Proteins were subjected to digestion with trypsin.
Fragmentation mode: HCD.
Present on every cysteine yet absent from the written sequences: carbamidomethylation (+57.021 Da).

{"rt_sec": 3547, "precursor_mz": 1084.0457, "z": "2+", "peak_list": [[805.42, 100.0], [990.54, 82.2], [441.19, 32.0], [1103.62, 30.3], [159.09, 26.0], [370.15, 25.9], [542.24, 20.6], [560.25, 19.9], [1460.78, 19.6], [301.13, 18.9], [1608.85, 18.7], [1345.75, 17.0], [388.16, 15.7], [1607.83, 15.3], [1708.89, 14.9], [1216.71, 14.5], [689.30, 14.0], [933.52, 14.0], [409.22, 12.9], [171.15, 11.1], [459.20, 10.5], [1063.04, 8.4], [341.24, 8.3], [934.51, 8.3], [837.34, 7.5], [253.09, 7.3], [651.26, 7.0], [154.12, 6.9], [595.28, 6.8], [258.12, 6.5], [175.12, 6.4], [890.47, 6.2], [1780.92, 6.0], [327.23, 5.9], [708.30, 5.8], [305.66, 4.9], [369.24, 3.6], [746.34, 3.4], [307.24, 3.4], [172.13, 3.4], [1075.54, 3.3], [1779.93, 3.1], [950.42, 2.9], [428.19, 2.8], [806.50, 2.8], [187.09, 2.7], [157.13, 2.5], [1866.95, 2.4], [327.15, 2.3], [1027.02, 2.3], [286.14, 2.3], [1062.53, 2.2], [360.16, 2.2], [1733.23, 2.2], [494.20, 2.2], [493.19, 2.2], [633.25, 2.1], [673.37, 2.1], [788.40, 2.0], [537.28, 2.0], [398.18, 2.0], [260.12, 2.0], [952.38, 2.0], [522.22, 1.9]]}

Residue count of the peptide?
19 residues.

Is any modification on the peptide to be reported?
Yes, the peptide carries carbamylation on the N-terminus.

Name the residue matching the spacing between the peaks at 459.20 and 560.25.
The separation is 101.05, consistent with threonine (T) at residue mass 101.05.

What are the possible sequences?
[+43.0058]-AWSATFDELIGKPIGEFSR
How sure: 85%
Other possibilities: n/a

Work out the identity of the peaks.
  805.42 y7
  990.54 y9
  441.19 b4-H2O
  1103.62 y10
  159.09 Imm-W
  370.15 b3-H2O
  542.24 b5-H2O
  560.25 b5
  1460.78 y13
  301.13 b2
  1345.75 y12
  388.16 b3
  1708.89 y15
  1216.71 y11
  689.30 b6-H2O
  933.52 y8
  409.22 y3
  459.20 b4
  595.28 y5
  175.12 y1
  890.47 y16²⁺
  1780.92 y16 13C
  1075.54 prec-NH3²⁺
  1779.93 y16
  1866.95 y17
  1027.02 y18²⁺
  360.16 a3
  493.19 int(TFDE)
  673.37 y12²⁺
  788.40 y7-NH3
  260.12 int(SAT)

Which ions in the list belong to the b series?
b2, b3, b4 and b5.